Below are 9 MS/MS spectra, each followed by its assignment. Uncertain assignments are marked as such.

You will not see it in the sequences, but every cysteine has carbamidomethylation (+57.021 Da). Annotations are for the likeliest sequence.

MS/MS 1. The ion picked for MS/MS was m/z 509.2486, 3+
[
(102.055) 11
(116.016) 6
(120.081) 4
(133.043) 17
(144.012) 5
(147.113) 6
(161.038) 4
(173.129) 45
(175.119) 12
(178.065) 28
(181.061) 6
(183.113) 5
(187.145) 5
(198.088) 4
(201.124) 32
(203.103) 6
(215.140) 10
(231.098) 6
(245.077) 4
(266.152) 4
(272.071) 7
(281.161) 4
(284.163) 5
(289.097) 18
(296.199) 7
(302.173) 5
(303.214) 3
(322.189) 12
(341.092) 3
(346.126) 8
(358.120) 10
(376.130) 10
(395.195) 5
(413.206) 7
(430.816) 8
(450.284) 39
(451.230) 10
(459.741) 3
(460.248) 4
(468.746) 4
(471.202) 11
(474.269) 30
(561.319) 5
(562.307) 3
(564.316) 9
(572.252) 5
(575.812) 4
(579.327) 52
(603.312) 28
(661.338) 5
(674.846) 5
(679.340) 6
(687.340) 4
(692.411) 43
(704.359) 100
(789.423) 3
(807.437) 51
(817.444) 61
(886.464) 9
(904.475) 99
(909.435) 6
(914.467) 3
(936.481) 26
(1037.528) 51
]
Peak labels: {"y4": 579.33, "y6": 807.44, "y8": 1037.53, "y5": 692.41, "y3": 450.28, "y7": 936.48, "b2": 289.10, "a1": 133.04, "b4-H2O": 471.20, "E immonium": 102.06, "b3-H2O": 358.12, "b3": 376.13, "int. TED": 346.13, "b2-NH3": 272.07, "y1": 147.11, "int. SLT": 302.17, "y4-H2O": 561.32, "y11-NH3^2": 674.85, "b5-H2O": 572.25, "int. SLT-H2O": 284.16, "y7^2": 468.75, "y9^2": 575.81, "y4-H2O^2": 281.16, "F immonium": 120.08, "y6-H2O": 789.42, "y2": 303.21, "y7-H2O^2": 459.74}
Putative IDs: {"CQSLTEDLEFRK": "99%"}
PTMs: only the fixed ones
Monoisotopic mass: 1524.7242 Da
Intensity explained: 41%
Backbone bonds with an ion: 10 of 11
Residues the ladder does not order: C1-Q2

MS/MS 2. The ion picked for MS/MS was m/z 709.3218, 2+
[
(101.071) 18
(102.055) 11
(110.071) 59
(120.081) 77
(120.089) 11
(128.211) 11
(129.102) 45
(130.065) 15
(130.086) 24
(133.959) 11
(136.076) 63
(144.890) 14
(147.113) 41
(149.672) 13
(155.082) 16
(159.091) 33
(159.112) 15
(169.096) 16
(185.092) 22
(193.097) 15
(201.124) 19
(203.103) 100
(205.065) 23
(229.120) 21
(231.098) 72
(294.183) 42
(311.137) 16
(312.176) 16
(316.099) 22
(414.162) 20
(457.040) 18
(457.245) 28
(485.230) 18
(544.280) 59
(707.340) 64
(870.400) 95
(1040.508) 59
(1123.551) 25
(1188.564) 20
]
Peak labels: {"a2": 203.10, "y6": 870.40, "F immonium": 120.08, "b2": 231.10, "y5": 707.34, "Y immonium": 136.08, "y4": 544.28, "y8": 1040.51, "y1-H2O": 129.10, "y2": 294.18, "y1": 147.11, "y3": 457.25, "y9-CH4SO": 1123.55, "y1-NH3": 130.09, "int. M(ox)G": 205.07, "int. YF": 311.14, "E immonium": 102.06}
Putative IDs: {"TEM(ox)GLYYSYFK": "99%"}
PTMs: oxidation on M3
Monoisotopic mass: 1416.6272 Da
Intensity explained: 66%
Backbone bonds with an ion: 8 of 10
Residues the ladder does not order: T1-E2, G4-L5

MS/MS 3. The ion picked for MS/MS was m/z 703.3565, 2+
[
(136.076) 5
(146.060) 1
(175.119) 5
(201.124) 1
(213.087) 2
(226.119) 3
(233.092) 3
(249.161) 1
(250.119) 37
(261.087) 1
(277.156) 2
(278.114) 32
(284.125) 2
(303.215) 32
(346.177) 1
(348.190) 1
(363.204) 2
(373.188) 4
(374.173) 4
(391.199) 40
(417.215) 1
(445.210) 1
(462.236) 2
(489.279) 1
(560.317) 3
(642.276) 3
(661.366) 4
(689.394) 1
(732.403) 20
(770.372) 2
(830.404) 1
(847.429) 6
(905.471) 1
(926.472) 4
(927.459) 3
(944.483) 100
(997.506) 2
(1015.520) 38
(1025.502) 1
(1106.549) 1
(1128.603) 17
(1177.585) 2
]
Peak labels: {"y9": 944.48, "b3": 391.20, "y10": 1015.52, "a2": 250.12, "y2": 303.22, "b2": 278.11, "y7": 732.40, "y11": 1128.60, "y8": 847.43, "y1": 175.12, "Y immonium": 136.08, "b3-H2O": 373.19, "b3-NH3": 374.17, "y6": 661.37, "y9-H2O": 926.47, "y9-NH3": 927.46, "y5": 560.32, "int. APD": 284.13, "b4": 462.24, "a3": 363.20, "y10-H2O": 997.51, "int. YL": 277.16, "int. PD": 213.09, "b4-NH3": 445.21, "b2-NH3": 261.09, "y8-NH3": 830.40, "y4": 489.28, "int. YL-CO": 249.16, "int. YLA": 348.19}
Putative IDs: {"NYLAPDATAADKR": "99%"}
PTMs: none
Monoisotopic mass: 1404.6997 Da
Intensity explained: 95%
Backbone bonds with an ion: 10 of 12
Residues the ladder does not order: N1-Y2, A10-D11

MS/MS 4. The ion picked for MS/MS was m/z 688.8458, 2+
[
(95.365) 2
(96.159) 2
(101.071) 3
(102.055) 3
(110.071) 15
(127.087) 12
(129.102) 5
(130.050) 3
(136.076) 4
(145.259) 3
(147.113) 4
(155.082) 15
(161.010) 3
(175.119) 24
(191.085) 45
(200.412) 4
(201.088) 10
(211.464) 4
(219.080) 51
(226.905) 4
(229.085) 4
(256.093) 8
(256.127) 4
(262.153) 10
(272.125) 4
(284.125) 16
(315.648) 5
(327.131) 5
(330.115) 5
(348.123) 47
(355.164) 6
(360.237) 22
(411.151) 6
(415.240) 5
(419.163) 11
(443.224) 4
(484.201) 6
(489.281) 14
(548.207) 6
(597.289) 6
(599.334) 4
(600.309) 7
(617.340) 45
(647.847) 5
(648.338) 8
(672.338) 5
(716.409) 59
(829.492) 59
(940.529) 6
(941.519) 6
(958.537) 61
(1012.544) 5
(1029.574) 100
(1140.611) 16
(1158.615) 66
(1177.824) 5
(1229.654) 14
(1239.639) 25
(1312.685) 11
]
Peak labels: {"y11": 1029.57, "y12": 1158.62, "y10": 958.54, "b2": 219.08, "b3": 348.12, "a2": 191.09, "y1": 175.12, "b3-CH4SO": 284.13, "y12-H2O": 1140.61, "b2-CH4SO": 155.08, "y13": 1229.65, "b4": 419.16, "y2": 262.15, "int. AE": 201.09, "b4-CH4SO": 355.16, "y10-NH3": 941.52, "y10-H2O": 940.53, "y11-NH3": 1012.54, "b3-H2O": 330.12, "int. AEA": 272.13, "E immonium": 102.06}
Putative IDs: {"M(ox)AEAALAAEAVASR": "75%"}

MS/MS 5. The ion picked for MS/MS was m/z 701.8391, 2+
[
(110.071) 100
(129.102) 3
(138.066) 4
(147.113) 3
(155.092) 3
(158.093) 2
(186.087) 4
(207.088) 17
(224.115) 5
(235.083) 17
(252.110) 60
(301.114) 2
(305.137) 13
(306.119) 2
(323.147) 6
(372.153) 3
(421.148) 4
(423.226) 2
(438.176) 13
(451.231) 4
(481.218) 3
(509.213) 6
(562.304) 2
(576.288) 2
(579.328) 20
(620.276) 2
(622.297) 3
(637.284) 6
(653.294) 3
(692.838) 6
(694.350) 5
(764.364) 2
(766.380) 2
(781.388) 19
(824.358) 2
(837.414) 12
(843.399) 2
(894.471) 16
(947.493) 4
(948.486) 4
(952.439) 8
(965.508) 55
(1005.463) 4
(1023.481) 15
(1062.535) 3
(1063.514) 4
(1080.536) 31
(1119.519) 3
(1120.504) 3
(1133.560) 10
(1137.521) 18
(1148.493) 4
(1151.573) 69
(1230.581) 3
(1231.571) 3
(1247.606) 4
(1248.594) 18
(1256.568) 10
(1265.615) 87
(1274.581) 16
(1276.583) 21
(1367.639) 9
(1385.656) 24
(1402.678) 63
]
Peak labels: {"H immonium": 110.07, "y11": 1265.62, "y10": 1151.57, "p": 1402.68, "b2": 252.11, "y8": 965.51, "y9": 1080.54, "y4": 579.33, "y6": 781.39, "y11-NH3": 1248.59, "b2-NH3": 235.08, "y7": 894.47, "b3-H2O": 305.14, "b4": 438.18, "b11": 1256.57, "y10-H2O": 1133.56, "b5": 509.21, "b3": 323.15, "p-H2O^2": 692.84, "a2": 224.12, "y5": 694.35, "b4-NH3": 421.15, "y8-NH3": 948.49, "int. NA": 186.09, "y9-NH3": 1063.51, "y8-H2O": 947.49, "y11-H2O": 1247.61, "int. NADA": 372.15, "b6": 622.30, "y1-H2O": 129.10, "a5": 481.22, "y1": 147.11, "y3": 423.23, "b8": 824.36, "y6-NH3": 764.36, "y4-NH3": 562.30, "int. NA-CO": 158.09, "y10^2": 576.29, "int. NAD": 301.11, "b11-NH3^2": 620.28, "b3-NH3": 306.12}
Putative IDs: {"HNADALSDRFEK": "99%"}
PTMs: none
Monoisotopic mass: 1401.6637 Da
Intensity explained: 79%
Backbone bonds with an ion: 10 of 11
Residues the ladder does not order: F10-E11

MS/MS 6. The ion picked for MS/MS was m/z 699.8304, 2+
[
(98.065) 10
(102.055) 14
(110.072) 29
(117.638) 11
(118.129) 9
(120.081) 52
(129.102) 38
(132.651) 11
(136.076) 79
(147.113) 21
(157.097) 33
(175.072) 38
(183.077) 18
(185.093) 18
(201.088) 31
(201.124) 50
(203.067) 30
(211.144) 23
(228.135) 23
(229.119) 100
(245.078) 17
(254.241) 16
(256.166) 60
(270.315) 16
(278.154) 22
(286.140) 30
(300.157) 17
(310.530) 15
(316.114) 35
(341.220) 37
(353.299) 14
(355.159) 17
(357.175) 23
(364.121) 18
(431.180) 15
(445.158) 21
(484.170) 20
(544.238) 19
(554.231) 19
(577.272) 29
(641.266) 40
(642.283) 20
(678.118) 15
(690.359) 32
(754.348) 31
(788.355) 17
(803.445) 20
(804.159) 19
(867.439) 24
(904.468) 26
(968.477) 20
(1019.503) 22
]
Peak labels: {"y5": 641.27, "a2": 175.07, "y1-H2O": 129.10, "y6": 754.35, "b2": 203.07, "y7": 867.44, "y2": 278.15, "y1": 147.11, "y8": 968.48, "y4": 554.23, "b4": 431.18, "E immonium": 102.06}
Putative IDs: {"SDLDTLLSM(ox)EMK": "90%", "SDLDTLLSMEM(ox)K": "10%"}
Same sequence; the site is what is uncertain.
PTMs: oxidation on M9
Monoisotopic mass: 1397.6418 Da
Intensity explained: 23%
Backbone bonds with an ion: 8 of 11
Residues the ladder does not order: S1-D2, L3-D4, M9-E10

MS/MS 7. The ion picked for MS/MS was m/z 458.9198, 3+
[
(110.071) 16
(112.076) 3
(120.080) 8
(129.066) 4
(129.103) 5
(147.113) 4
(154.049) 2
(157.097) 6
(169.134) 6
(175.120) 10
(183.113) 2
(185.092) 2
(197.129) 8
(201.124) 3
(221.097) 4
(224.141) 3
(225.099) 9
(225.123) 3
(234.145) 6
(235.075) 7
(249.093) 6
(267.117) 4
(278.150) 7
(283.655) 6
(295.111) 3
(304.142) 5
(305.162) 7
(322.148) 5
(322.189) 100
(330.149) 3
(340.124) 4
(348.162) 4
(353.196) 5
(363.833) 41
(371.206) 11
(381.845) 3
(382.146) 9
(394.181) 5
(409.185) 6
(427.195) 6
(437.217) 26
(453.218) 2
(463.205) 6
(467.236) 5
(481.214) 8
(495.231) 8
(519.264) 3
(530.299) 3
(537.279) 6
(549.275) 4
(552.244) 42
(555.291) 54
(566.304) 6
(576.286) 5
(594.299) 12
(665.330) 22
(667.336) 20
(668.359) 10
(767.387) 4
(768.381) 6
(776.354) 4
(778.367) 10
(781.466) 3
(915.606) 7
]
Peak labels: {"y5": 555.29, "H immonium": 110.07, "b5": 594.30, "y3": 371.21, "int. SM(ox)F": 382.15, "F immonium": 120.08, "int. SM(ox)FV": 481.21, "b4": 495.23, "y5^2": 278.15, "y5-H2O": 537.28, "a5": 566.30, "y2": 234.15, "int. PSHS": 409.19, "y3-H2O": 353.20, "y1-H2O": 129.10, "a4": 467.24, "b5-H2O": 576.29, "int. M(ox)FV": 394.18, "b3": 348.16, "y1": 147.11, "y7": 781.47, "b3-H2O": 330.15, "b5-CH4SO": 530.30, "b2": 201.12, "b2-H2O": 183.11}
Putative IDs: {"LSM(ox)FVLLPSHSK": "99%"}
PTMs: oxidation on M3
Monoisotopic mass: 1373.7377 Da
Intensity explained: 33%
Backbone bonds with an ion: 8 of 11
Residues the ladder does not order: L1-S2, P8-S9

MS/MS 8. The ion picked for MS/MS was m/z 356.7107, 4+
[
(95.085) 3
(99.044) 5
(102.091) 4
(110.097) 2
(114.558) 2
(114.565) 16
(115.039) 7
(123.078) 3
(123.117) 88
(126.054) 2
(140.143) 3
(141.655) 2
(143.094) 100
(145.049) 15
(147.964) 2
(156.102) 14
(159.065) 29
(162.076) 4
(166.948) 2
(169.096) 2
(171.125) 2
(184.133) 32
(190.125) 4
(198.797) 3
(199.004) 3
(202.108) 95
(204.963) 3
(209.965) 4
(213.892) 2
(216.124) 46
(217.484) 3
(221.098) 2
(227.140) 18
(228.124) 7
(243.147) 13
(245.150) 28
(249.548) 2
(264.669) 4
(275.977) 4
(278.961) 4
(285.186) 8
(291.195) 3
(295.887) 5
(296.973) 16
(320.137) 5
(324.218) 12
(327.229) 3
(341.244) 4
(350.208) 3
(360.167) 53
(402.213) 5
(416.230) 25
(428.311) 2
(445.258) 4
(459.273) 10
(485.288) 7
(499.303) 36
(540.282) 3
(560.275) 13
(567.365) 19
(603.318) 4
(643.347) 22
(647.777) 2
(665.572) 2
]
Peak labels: nothing assigned
Putative IDs: unknown

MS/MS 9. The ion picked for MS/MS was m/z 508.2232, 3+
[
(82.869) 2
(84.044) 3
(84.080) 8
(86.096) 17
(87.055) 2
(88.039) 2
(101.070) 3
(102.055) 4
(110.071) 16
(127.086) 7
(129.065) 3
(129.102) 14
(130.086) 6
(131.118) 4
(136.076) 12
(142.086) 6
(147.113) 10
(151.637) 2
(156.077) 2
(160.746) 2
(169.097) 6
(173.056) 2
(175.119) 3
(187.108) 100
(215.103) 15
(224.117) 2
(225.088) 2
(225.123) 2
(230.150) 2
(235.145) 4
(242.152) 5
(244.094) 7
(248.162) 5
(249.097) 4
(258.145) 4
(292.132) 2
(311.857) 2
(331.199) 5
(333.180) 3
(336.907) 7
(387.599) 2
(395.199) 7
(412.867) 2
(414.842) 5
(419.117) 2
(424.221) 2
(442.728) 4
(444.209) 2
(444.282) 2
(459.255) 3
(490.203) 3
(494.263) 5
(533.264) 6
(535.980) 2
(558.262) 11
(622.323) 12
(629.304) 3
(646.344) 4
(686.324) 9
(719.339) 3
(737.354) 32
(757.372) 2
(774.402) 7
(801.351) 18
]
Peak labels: nothing assigned
Putative IDs: unknown

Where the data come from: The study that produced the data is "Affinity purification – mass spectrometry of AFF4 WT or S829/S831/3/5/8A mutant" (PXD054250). Sampled organism(s): Homo sapiens. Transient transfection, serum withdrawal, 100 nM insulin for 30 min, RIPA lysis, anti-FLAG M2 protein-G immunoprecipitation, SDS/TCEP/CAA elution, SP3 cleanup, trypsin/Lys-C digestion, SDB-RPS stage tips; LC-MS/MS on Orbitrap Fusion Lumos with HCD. Digestion of the proteins employed trypsin. For these measurements the instrument was Orbitrap Fusion Lumos. Fragment peaks have been charge-reduced to 1+ wherever their charge could be determined.